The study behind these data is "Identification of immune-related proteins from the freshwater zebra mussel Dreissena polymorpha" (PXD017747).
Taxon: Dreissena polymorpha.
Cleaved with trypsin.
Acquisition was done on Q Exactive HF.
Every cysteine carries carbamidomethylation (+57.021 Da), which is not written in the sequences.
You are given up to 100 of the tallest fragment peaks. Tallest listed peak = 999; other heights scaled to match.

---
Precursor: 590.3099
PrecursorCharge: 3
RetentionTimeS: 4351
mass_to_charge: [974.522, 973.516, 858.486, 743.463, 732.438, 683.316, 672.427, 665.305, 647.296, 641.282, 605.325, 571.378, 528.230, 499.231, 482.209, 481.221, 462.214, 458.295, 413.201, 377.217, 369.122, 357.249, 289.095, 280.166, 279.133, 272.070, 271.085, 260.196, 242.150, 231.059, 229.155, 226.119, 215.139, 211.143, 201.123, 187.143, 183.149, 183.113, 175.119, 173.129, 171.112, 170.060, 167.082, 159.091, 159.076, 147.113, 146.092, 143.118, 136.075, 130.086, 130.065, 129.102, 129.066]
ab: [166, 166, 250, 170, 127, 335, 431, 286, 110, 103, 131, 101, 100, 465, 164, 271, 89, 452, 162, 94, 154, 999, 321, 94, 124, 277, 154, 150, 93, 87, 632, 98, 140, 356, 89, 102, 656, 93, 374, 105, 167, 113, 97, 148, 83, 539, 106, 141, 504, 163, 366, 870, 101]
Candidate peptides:
- QCPLPSIDDATITPIK (confident)
Mods: only the fixed ones; Elemental formula: C77H129N19O26S; Mass error: +0.1 ppm; Intensity explained: 69%; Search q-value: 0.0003; Protein match: Sushi, von Willebrand factor type A, EGF and pentraxin domain-containing protein 1 (DPMN_153624, A0A9D4J685); Protein's organism: Dreissena polymorpha
Identified fragments: 129.102 [y1-H2O], 130.086 [y1-NH3], 147.113 [y1], 173.129 [int. SI-CO], 183.113 [int. SI-H2O], 183.149 [int. PL-CO], 187.143 [int. TI-CO], 201.123 [int. SI], 211.143 [int. PL], 215.139 [int. TI], 231.059 [int. DD], 260.196 [y2], 271.085 [b2-H2O], 272.070 [b2-NH3], 289.095 [b2], 357.249 [y3], 369.122 [b3-NH3], 413.201 [int. PSID], 458.295 [y4], 481.221 [b4-H2O], 482.209 [b4-NH3], 499.231 [b4], 528.230 [int. PSIDD], 571.378 [y5], 665.305 [b6-H2O], 672.427 [y6], 683.316 [b6], 743.463 [y7], 858.486 [y8], 973.516 [y9], 974.522 [y9 isotope]